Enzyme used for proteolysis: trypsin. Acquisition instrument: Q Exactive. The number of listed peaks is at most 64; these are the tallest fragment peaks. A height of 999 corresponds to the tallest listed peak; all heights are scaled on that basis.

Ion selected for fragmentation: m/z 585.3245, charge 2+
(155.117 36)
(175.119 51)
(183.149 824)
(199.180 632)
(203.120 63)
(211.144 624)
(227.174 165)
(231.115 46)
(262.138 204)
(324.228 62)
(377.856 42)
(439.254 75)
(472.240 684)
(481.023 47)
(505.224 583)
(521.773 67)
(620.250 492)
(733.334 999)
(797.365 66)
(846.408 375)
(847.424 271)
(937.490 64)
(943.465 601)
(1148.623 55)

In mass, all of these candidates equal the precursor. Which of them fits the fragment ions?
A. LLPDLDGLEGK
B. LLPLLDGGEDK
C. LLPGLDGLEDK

Choice B (LLPLLDGGEDK). Matched b and y fragment ions: 6 for A, 9 for B and 6 for C.

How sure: firm, 99%
Fragment annotation: int. LP-CO (183.15) | a(2) (199.18) | int. LP (211.14) | b(2) (227.17) | y(2) (262.14) | b(3) (324.23) | int. PLLD (439.25) | y(9)++ (472.24) | y(5) (505.22) | y(6) (620.25) | y(7) (733.33) | y(8) (846.41) | y(9) (943.47)